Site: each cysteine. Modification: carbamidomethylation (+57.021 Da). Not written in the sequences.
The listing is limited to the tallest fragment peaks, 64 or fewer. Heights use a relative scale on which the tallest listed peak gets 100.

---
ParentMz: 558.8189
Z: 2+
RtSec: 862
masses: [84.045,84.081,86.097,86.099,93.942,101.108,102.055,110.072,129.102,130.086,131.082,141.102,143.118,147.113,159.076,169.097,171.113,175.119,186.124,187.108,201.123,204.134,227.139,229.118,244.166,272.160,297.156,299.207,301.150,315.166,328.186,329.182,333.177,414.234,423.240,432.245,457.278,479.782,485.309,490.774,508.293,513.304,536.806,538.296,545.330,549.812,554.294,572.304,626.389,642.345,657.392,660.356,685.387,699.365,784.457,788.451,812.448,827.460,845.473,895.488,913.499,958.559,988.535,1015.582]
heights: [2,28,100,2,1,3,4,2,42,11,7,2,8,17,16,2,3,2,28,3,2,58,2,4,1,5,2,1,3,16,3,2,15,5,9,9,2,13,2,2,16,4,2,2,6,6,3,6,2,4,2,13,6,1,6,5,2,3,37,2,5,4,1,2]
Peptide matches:
  TGIGKDIVEGK, 99%
Modified residues: none
Bond coverage: 10 of 10
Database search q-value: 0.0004
Source protein: Xylose isomerase (xylA2, L7VN56)
Position in protein: 393-403
Taxon: Thermoclostridium stercorarium
Order not fixed by the main ion series: none
Assignments: 84.045: imm(E-H2O), 84.081: imm(K-NH3), 86.097: imm(L/I), 101.108: imm(K), 102.055: imm(E), 129.102: y1-H2O+, 130.086: y1-NH3+, 131.082: a2+, 143.118: int GI-CO, 147.113: y1+, 159.076: b2+, 171.113: int GI, 186.124: y2-H2O+, 187.108: y2-NH3+, 201.123: int DI-CO, 204.134: y2+, 229.118: int DI, 244.166: a3+, 272.160: b3+, 299.207: int IGK, 301.150: int GKD, 315.166: y3-H2O+, 328.186: int DIV, 329.182: b4+, 333.177: y3+, 414.234: y4-H2O+, 423.240: y8++, 432.245: y4+, 457.278: b5+, 479.782: y9++, 508.293: y10++, 545.330: y5+, 549.812: parent-H2O++, 554.294: b6-H2O+, 572.304: b6+, 642.345: y6-H2O+, 657.392: a7+, 660.356: y6+, 685.387: b7+, 784.457: b8+, 788.451: y7+, 827.460: y8-H2O+, 845.473: y8+, 895.488: b9-H2O+, 913.499: b9+, 958.559: y9+, 1015.582: y10+

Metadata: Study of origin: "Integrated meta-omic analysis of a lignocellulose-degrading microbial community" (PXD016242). Protein cleavage by trypsin. How were the spectra acquired? On Q Exactive, using HCD.